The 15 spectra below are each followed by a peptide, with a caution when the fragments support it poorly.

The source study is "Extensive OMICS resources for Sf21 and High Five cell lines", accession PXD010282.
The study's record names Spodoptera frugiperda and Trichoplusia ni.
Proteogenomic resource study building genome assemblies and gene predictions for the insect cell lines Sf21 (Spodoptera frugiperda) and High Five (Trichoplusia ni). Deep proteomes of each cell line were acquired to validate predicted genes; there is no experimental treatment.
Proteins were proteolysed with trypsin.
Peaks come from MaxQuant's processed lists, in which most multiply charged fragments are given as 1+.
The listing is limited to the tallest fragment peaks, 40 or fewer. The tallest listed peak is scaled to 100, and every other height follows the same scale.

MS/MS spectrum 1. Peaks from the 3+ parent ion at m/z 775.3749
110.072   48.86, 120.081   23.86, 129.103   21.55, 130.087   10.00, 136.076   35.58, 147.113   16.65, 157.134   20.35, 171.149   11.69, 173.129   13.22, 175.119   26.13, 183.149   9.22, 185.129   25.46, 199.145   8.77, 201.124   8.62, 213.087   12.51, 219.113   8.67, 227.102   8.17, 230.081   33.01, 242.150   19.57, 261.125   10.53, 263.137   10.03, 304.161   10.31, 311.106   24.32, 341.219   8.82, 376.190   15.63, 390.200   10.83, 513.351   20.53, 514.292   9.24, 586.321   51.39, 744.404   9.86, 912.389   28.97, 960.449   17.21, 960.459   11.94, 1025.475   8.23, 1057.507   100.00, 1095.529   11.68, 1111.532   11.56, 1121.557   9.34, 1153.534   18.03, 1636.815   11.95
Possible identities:
  AENHLM(+15.99)EALAGIPPIESEEEK via the M+1 peak, high, 90%
Modifications: oxidation on M6
Elemental formula: C99H159N25O37S
Theoretical neutral mass: 2322.1049 Da
Fragment annotation: 110.072 is immonium H | 129.103 is y1-H2O | 130.087 is y1-NH3 | 147.113 is y1 | 242.150 is internal-LAG | 912.389 is b8 | 960.449 is y8 | 1025.475 is b9 | 1057.507 is y9 | 1153.534 is b11

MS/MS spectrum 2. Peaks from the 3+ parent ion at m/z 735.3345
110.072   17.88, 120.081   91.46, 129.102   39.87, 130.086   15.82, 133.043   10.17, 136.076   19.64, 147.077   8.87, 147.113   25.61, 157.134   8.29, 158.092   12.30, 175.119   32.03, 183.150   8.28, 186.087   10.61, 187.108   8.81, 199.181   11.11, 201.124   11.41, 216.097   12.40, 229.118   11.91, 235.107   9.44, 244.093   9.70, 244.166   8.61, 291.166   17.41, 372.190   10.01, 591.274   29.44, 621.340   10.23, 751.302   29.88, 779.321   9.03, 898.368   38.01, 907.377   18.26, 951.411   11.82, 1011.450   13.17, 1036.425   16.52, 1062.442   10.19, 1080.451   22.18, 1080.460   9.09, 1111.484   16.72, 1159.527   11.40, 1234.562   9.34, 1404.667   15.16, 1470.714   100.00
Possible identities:
  NAATNLVDQELLFC(+57.02)GNESGK plus an aluminium ion in place of three protons (+23.958 Da), site not determined, low, 40%
Fragment annotation: 120.081 is immonium F | 129.102 is y1-H2O | 130.086 is y1-NH3 | 133.043 is immonium C(cam) | 147.113 is y1 | 158.092 is a2 | 186.087 is b2 | 187.108 is y2-NH3 | 216.097 is internal-TN | 244.093 is internal-NE | 291.166 is y3 | 591.274 is y6 | 751.302 is y7 | 898.368 is y8 | 951.411 is b9 | 1011.450 is y9 | 1062.442 is b10-H2O | 1080.451 is b10

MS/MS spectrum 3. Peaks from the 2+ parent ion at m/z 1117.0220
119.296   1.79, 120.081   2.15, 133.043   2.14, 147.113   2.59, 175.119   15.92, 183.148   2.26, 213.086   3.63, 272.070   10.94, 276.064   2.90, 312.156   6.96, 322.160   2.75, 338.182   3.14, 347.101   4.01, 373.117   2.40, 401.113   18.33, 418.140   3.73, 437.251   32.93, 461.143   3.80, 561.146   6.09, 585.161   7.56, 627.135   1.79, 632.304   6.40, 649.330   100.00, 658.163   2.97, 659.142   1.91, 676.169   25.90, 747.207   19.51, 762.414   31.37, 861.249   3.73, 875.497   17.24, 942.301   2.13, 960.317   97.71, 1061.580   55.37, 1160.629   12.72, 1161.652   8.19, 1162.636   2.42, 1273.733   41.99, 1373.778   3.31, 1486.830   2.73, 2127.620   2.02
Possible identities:
  C(+57.02)Q(-17.03)EC(+57.02)DANVLVWLIPDVYR, moderate, 75%
Fragment annotation: 133.043 is a1 | 175.119 is y1 | 213.086 is internal-PD | 272.070 is b2 | 276.064 is internal-C(+57.02)D | 312.156 is internal-PDV | 338.182 is y2 | 347.101 is internal-C(+57.02)DA | 373.117 is a3 | 401.113 is b3 | 437.251 is y3 | 461.143 is internal-C(+57.02)DAN | 561.146 is b4 | 632.304 is y5-NH3 | 649.330 is y5 | 658.163 is b5-H2O | 659.142 is b5-NH3 | 676.169 is b5 | 747.207 is b6 | 762.414 is y6 | 861.249 is b7 | 875.497 is y7 | 942.301 is b8-H2O | 960.317 is b8 | 1061.580 is y8 | 1273.733 is y10 | 1486.830 is y12

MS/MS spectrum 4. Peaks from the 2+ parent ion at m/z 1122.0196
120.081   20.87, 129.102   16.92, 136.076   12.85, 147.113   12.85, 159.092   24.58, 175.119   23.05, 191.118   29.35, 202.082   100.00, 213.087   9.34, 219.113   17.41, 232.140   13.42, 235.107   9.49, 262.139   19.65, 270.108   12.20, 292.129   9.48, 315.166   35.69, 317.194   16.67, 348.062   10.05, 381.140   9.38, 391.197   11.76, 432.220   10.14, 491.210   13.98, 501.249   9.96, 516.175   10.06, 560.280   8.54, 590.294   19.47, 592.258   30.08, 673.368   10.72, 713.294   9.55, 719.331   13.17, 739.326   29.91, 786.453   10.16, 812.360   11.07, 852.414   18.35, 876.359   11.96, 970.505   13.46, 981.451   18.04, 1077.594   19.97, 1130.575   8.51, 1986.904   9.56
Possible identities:
  SNIWSTNTENIELFTNDDK via the M+2 peak, very high, 98%
Modifications: none
Elemental formula: C96H145N25O37
Theoretical neutral mass: 2240.0233 Da
Fragment annotation: 120.081 is immonium F | 129.102 is y1-H2O | 147.113 is y1 | 159.092 is immonium W | 202.082 is b2 | 262.139 is y2 | 315.166 is b3 | 491.210 is y4 | 501.249 is b4 | 592.258 is y5 | 739.326 is y6 | 852.414 is y7 | 981.451 is y8

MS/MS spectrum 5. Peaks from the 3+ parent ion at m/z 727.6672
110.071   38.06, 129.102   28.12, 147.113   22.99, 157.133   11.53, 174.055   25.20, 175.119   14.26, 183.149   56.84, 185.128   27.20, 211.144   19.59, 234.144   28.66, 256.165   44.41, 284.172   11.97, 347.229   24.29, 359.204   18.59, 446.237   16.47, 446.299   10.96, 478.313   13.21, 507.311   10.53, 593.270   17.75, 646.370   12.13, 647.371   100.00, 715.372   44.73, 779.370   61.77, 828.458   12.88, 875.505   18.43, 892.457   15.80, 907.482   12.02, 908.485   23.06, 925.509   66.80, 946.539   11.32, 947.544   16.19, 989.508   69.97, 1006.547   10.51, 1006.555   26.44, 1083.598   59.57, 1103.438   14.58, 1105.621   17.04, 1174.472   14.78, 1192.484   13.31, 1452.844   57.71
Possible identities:
  STNSHTTSW(+31.99)SAPISVM(+15.99)SPSR, very low, 35%
Fragment annotation: 110.071 is immonium H | 175.119 is y1 | 359.204 is y3 | 446.237 is y4 | 593.270 is y5 | 715.372 is y7-CH4SO | 779.370 is y7 | 828.458 is y8-CH4SO | 892.457 is y8 | 925.509 is y9-CH4SO | 989.508 is y9 | 1103.438 is b10-H2O | 1174.472 is b11-H2O | 1192.484 is b11

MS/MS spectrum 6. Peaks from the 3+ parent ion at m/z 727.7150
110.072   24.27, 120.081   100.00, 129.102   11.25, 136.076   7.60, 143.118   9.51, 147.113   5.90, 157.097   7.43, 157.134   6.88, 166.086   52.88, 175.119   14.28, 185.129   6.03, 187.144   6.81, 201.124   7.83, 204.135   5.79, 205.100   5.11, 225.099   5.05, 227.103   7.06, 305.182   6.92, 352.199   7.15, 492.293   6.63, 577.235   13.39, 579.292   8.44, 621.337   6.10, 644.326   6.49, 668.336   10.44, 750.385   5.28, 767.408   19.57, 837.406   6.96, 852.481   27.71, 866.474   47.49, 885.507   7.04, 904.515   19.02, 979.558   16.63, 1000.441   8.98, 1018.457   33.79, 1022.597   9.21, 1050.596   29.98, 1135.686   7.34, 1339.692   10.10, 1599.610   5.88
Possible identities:
  EIRPGDVVLALPSTGVHSNGY, high, 90%
Modifications: none
Elemental formula: C96H153N27O31
Theoretical neutral mass: 2180.1226 Da
Fragment annotation: 110.072 is immonium H | 136.076 is immonium Y | 577.235 is y5 | 579.292 is internal-PSTGVH | 668.336 is b6 | 750.385 is b7-NH3 | 767.408 is b7 | 866.474 is b8 | 979.558 is b9 | 1000.441 is y10-H2O | 1018.457 is y10 | 1022.597 is a10 | 1050.596 is b10

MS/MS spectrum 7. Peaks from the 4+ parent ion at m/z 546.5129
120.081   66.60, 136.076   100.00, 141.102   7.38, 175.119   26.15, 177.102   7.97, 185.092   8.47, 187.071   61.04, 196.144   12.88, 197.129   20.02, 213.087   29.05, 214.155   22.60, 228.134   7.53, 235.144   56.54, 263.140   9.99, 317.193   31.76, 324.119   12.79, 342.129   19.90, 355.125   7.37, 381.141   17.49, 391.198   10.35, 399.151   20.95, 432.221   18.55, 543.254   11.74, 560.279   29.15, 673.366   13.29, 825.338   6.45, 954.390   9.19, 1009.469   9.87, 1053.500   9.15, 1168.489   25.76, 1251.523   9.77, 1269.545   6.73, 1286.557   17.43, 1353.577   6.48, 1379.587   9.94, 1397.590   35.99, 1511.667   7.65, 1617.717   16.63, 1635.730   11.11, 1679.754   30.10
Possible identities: none found

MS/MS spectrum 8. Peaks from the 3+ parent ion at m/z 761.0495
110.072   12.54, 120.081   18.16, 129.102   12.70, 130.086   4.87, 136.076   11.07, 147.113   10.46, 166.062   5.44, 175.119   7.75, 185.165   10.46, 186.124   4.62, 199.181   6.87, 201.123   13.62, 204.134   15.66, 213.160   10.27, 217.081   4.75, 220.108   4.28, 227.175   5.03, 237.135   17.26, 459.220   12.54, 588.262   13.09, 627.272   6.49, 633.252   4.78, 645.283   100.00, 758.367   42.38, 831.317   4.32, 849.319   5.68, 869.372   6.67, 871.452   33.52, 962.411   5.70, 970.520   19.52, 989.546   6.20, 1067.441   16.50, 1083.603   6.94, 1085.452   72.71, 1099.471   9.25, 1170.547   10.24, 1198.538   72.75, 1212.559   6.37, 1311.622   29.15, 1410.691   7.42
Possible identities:
  VHPGEFSDSEILVLLGEN(-17.03)GTGK, moderate, 70%
Fragment annotation: 110.072 is immonium H | 120.081 is immonium F | 129.102 is y1-H2O | 130.086 is y1-NH3 | 147.113 is y1 | 185.165 is internal-LV-CO | 186.124 is y2-H2O | 199.181 is internal-IL-CO | 204.134 is y2 | 213.160 is internal-LV | 217.081 is internal-SE | 227.175 is internal-IL | 237.135 is b2 | 459.220 is y5 | 588.262 is y6 | 627.272 is y7-H2O | 633.252 is internal-PGEFSD | 645.283 is y7 | 758.367 is y8 | 869.372 is b8 | 871.452 is y9 | 970.520 is y10 | 1067.441 is b10-H2O | 1083.603 is y11 | 1085.452 is b10 | 1170.547 is a11 | 1198.538 is b11 | 1311.622 is b12 | 1410.691 is b13

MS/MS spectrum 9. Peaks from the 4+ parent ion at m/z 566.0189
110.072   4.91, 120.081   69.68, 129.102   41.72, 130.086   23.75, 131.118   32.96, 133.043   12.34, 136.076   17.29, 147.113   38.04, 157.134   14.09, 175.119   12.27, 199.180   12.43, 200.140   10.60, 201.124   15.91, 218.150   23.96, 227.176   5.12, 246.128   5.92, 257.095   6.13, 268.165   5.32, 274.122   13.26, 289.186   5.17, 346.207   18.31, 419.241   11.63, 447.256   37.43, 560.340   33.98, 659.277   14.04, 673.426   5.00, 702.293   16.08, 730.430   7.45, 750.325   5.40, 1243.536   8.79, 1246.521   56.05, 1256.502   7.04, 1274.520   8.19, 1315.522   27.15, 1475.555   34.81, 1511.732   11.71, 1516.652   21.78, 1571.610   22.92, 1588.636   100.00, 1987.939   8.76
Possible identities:
  LC(+57.02)GSGFQSVVNSAQDILTGAAK + a calcium ion in place of two protons (+37.947 Da) (site open), low, 40%
Fragment annotation: 120.081 is immonium F | 129.102 is y1-H2O | 130.086 is y1-NH3 | 133.043 is immonium C(cam) | 147.113 is y1 | 199.180 is internal-IL-CO | 200.140 is y2-H2O | 201.124 is y2-NH3 | 218.150 is y2 | 227.176 is internal-IL | 246.128 is a2 | 274.122 is b2 | 289.186 is y3 | 346.207 is y4 | 447.256 is y5 | 560.340 is y6 | 673.426 is y7 | 750.325 is b7 | 1511.732 is y15 | 1571.610 is b15-NH3 | 1588.636 is b15 | 1987.939 is y20

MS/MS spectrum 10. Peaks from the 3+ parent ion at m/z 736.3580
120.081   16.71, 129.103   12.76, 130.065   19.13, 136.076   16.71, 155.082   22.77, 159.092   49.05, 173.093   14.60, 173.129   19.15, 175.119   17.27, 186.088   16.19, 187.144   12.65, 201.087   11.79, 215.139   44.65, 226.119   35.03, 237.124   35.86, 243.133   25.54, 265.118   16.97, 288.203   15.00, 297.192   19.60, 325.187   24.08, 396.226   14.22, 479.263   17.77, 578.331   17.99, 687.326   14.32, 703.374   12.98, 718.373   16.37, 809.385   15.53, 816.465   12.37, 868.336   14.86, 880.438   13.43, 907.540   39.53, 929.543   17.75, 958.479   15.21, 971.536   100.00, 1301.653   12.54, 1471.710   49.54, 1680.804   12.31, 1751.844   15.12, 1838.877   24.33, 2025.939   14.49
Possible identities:
  EAANINYETELSALHEM(+15.99)VR via the M+1 peak, moderate, 70%
Fragment annotation: 136.076 is immonium Y | 173.093 is a2 | 175.119 is y1 | 201.087 is b2 | 687.326 is y5 | 958.479 is y8 | 1301.653 is y11

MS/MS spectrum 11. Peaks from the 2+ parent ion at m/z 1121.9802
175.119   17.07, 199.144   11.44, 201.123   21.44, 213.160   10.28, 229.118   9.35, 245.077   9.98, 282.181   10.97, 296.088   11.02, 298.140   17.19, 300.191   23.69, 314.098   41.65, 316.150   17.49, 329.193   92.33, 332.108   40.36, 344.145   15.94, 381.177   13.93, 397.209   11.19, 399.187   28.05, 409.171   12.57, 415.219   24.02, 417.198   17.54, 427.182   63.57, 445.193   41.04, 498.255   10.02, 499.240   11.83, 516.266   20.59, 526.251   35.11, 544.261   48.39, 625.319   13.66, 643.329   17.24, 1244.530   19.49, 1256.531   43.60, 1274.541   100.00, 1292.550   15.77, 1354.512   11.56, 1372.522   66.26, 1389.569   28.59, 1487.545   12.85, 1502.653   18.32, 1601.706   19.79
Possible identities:
  EDSLVVIDPC(+57.02)EAASSSSS(+79.97)PGR, low, 45%
  EDSLVVIDPC(+57.02)EAAS(+79.97)SSSSPGR, very low, 15%
  EDSLVVIDPC(+57.02)EAASS(+79.97)SSSPGR, very low, 10%
  EDSLVVIDPC(+57.02)EAASSS(+79.97)SSPGR, very low, 10%
These differ only in where the modification sits.
Fragment annotation (first sequence): 175.119 is y1 | 199.144 is internal-VV | 201.123 is internal-SL | 213.160 is internal-LV | 229.118 is internal-ID | 245.077 is b2 | 282.181 is internal-SLV-H2O | 298.140 is internal-DSL-H2O | 300.191 is internal-SLV | 314.098 is b3-H2O | 316.150 is internal-DSL | 329.193 is y3 | 332.108 is b3 | 415.219 is internal-DSLV | 417.198 is a4 | 427.182 is b4-H2O | 445.193 is b4 | 516.266 is a5 | 526.251 is b5-H2O | 544.261 is b5 | 625.319 is b6-H2O | 643.329 is b6 | 1274.541 is y13-H3PO4 | 1354.512 is y13-H2O | 1372.522 is y13 | 1389.569 is y14-H3PO4 | 1487.545 is y14 | 1502.653 is y15-H3PO4

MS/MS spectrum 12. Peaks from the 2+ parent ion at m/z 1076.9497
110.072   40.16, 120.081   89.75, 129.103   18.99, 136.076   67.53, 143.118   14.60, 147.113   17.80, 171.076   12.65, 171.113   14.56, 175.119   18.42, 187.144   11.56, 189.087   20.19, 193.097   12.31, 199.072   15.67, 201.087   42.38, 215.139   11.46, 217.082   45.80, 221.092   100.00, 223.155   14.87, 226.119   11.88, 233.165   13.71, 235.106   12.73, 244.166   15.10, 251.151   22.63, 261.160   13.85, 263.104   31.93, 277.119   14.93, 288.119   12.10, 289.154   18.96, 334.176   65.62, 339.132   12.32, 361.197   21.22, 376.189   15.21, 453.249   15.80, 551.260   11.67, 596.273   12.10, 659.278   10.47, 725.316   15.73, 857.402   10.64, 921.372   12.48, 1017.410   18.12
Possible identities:
  YGLFDFEYTHQC(+57.02)QGTSEA, low, 60%
Fragment annotation: 110.072 is immonium H | 120.081 is immonium F | 136.076 is immonium Y | 143.118 is internal-GL-CO | 171.076 is internal-TS-H2O | 171.113 is internal-GL | 189.087 is internal-TS | 193.097 is a2 | 199.072 is internal-SE-H2O | 201.087 is y2-H2O | 217.082 is internal-SE | 221.092 is b2 | 233.165 is internal-LF-CO | 235.106 is internal-FD-CO | 261.160 is internal-LF | 263.104 is internal-FD | 277.119 is internal-FE | 288.119 is y3-H2O | 334.176 is b3 | 376.189 is internal-LFD | 596.273 is b5 | 725.316 is b6-H2O | 1017.410 is y9

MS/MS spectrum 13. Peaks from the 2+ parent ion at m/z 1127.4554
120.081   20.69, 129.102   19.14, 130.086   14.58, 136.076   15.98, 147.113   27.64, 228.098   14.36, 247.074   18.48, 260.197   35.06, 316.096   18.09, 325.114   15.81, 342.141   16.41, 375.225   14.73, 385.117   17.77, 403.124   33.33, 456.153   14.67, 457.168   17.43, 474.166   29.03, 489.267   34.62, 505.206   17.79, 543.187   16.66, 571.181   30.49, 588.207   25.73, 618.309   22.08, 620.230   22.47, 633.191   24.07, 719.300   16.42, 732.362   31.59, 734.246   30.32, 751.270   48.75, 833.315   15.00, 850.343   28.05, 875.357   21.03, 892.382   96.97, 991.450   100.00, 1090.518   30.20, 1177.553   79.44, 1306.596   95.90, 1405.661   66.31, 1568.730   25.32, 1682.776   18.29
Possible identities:
  MDS(+79.97)SANYVESVVC(+57.02)NENDLK, moderate, 75%
  MDSS(+79.97)ANYVESVVC(+57.02)NENDLK, very low, 25%
These differ only in where the modification sits.
Fragment annotation (first sequence): 129.102 is y1-H2O | 130.086 is y1-NH3 | 136.076 is immonium Y | 147.113 is y1 | 247.074 is b2 | 260.197 is y2 | 316.096 is b3-H3PO4 | 375.225 is y3 | 403.124 is b4-H3PO4 | 474.166 is b5-H3PO4 | 489.267 is y4 | 588.207 is b6-H3PO4 | 618.309 is y5 | 751.270 is b7-H3PO4 | 850.343 is b8-H3PO4 | 875.357 is y7-NH3 | 892.382 is y7 | 991.450 is y8 | 1090.518 is y9 | 1177.553 is y10 | 1306.596 is y11 | 1405.661 is y12 | 1568.730 is y13 | 1682.776 is y14

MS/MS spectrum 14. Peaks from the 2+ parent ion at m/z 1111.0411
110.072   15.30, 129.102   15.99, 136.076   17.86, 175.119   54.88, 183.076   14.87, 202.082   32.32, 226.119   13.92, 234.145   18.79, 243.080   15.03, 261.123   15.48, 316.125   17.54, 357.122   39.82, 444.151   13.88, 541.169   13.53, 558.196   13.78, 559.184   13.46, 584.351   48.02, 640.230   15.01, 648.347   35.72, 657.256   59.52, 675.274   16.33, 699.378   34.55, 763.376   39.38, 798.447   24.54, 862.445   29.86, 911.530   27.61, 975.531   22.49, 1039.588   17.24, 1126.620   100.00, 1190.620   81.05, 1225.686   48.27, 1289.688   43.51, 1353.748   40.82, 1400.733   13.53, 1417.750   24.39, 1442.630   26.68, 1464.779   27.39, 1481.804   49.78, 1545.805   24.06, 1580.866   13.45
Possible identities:
  EMNSNVQQVSQLVDNM(+15.99)LVR via the M+1 peak, very high, 99%
Modifications: oxidation on M16
Elemental formula: C90H154N28O33S2
Theoretical neutral mass: 2219.0675 Da
Fragment annotation: 175.119 is y1 | 202.082 is internal-NS | 243.080 is b2-H2O | 316.125 is internal-NSN | 357.122 is b3-H2O | 444.151 is b4-H2O | 558.196 is b5-H2O | 559.184 is b5-NH3 | 584.351 is y5-CH4SO | 648.347 is y5 | 675.274 is b6 | 699.378 is y6-CH4SO | 763.376 is y6 | 798.447 is y7-CH4SO | 862.445 is y7 | 911.530 is y8-CH4SO | 975.531 is y8 | 1039.588 is y9-CH4SO | 1126.620 is y10-CH4SO | 1190.620 is y10 | 1225.686 is y11-CH4SO | 1289.688 is y11 | 1353.748 is y12-CH4SO | 1417.750 is y12 | 1481.804 is y13-CH4SO | 1545.805 is y13 | 1580.866 is y14-CH4SO

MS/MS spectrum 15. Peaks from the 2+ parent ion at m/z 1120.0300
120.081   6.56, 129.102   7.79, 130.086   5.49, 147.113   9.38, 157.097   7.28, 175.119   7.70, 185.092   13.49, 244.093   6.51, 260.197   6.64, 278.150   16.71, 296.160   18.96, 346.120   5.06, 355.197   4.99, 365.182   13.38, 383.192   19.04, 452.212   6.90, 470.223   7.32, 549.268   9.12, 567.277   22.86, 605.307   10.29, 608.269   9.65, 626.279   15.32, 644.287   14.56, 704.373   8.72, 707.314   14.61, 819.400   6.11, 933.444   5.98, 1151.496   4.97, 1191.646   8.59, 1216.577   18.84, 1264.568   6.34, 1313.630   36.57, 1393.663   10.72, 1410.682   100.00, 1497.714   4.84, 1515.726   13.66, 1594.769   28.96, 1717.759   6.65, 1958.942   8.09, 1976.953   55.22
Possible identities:
  SSSPPTSPSPPPWNDVC(+57.02)NALK via the M+1 peak, very high, 99%
Modifications: carbamidomethylation on C17
Elemental formula: C97H148N26O33S
Theoretical neutral mass: 2237.0423 Da
Fragment annotation: 129.102 is y1-H2O | 130.086 is y1-NH3 | 147.113 is y1 | 157.097 is internal-SP-CO | 185.092 is internal-SP | 244.093 is b3-H2O | 260.197 is y2 | 278.150 is internal-PPT-H2O | 296.160 is internal-PPT | 346.120 is internal-C(+57.02)NA | 383.192 is internal-SPPT | 470.223 is internal-PTSPS | 567.277 is internal-PPTSPS | 605.307 is y5 | 626.279 is b7-H2O | 644.287 is b7 | 704.373 is y6 | 707.314 is internal-PPPWND | 819.400 is y7 | 933.444 is y8 | 1216.577 is y10 | 1313.630 is y11 | 1393.663 is y12-NH3 | 1410.682 is y12 | 1497.714 is y13 | 1594.769 is y14 | 1958.942 is y18-H2O | 1976.953 is y18